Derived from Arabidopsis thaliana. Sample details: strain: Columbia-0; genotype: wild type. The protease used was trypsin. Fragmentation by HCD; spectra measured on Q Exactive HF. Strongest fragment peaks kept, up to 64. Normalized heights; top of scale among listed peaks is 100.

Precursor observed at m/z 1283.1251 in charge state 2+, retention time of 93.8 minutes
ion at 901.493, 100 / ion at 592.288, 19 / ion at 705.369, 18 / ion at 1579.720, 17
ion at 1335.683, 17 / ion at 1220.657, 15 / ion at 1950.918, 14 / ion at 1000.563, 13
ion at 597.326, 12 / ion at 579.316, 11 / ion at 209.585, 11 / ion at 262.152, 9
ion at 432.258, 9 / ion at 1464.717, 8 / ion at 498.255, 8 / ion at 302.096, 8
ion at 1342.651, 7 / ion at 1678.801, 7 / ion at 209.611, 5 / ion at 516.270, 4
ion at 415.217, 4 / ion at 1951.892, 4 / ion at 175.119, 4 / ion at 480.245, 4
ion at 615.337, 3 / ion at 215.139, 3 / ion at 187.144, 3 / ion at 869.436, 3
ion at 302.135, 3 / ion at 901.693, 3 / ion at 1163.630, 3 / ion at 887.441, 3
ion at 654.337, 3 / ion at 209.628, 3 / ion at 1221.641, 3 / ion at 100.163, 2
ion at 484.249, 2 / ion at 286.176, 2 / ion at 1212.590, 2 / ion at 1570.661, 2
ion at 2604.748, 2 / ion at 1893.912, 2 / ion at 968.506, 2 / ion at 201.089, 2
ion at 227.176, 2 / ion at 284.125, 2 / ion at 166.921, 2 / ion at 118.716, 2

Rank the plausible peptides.
TIAETVGNTVDEN[+0.9840]GYVPVIC[+57.0215]GLSR (almost certain)

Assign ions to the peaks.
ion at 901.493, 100 [y8] / ion at 592.288, 19 [y5] / ion at 705.369, 18 [y6] / ion at 1579.720, 17 [y14]
ion at 1335.683, 17 [y12] / ion at 1220.657, 15 [y11] / ion at 1950.918, 14 [y18] / ion at 1000.563, 13 [y9]
ion at 597.326, 12 [b6-H2O] / ion at 579.316, 11 [?] / ion at 209.585, 11 [?] / ion at 262.152, 9 [y2]
ion at 432.258, 9 [y4] / ion at 1464.717, 8 [y13] / ion at 498.255, 8 [b5-H2O] / ion at 302.096, 8 [?]
ion at 1342.651, 7 [?] / ion at 1678.801, 7 [y15] / ion at 209.611, 5 [?] / ion at 516.270, 4 [b5]
ion at 415.217, 4 [b4] / ion at 1951.892, 4 [?] / ion at 175.119, 4 [y1] / ion at 480.245, 4 [?]
ion at 615.337, 3 [b6] / ion at 215.139, 3 [b2] / ion at 187.144, 3 [a2] / ion at 869.436, 3 [b9-H2O]
ion at 302.135, 3 [AET internal] / ion at 901.693, 3 [?] / ion at 1163.630, 3 [y10] / ion at 887.441, 3 [b9]
ion at 654.337, 3 [b7-H2O] / ion at 209.628, 3 [?] / ion at 1221.641, 3 [?] / ion at 100.163, 2 [?]
ion at 484.249, 2 [?] / ion at 286.176, 2 [b3] / ion at 1212.590, 2 [b12-H2O] / ion at 1570.661, 2 [?]
ion at 2604.748, 2 [?] / ion at 1893.912, 2 [y17] / ion at 968.506, 2 [b10-H2O] / ion at 201.089, 2 [AE internal]
ion at 227.176, 2 [?] / ion at 284.125, 2 [AET-H2O internal] / ion at 166.921, 2 [?] / ion at 118.716, 2 [?]